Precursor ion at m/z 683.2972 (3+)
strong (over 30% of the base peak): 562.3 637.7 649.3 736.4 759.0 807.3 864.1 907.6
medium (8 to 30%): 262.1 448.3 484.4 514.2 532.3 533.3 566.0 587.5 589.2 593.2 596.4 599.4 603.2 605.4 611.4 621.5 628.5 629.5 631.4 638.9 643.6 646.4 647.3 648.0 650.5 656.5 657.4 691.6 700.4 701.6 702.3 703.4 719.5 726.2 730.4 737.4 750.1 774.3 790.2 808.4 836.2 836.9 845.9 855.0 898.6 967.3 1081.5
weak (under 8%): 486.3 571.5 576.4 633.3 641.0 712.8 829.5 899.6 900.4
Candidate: AYSPLGGGAGSYC[Carbamidomethyl]ASSNADSR
Match confidence: very strong
Modifications: carbamidomethylation on C13; Calculated mass: 2046.8701 Da; Precursor error: -0.2 ppm; Cleavages seen: 14 of 20; Source protein: Store-operated calcium entry-associated regulatory factor (Saraf, Q8R3Q0); Protein's organism: Mus musculus; Precursor neutral mass: 2046.870 Da
Annotated peaks: 262.1 = y2, 448.3 = y4, 562.3 = y5, 649.3 = y6, 736.4 = y7, 807.3 = y8, 967.3 = y9, 484.4 = y9++, 566.0 = y10++, 637.7 = y12++, 730.4 = y15++, 759.0 = y16++, 864.1 = y18++, 907.6 = y19++, 532.3 = b5, 589.2 = b6, 646.4 = b7, 774.3 = b9, 1081.5 = b12, 621.5 = b13++, 700.4 = b15++, 514.2 = b5-H2O, 648.0 = b14-H2O++, 533.3 = b5 isotope, 737.4 = y7 isotope, 808.4 = y8 isotope

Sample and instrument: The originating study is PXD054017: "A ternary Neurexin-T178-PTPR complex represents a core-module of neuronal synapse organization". Species listed for the study: Mus musculus and Rattus norvegicus. Experimental condition: material: brain membrane fraction; treatment: affinity purification with anti-NRX3; method: Orbitrap Elite, CID top10. Enzyme used for proteolysis: trypsin. Expect fragment mass errors of up to 0.5 m/z.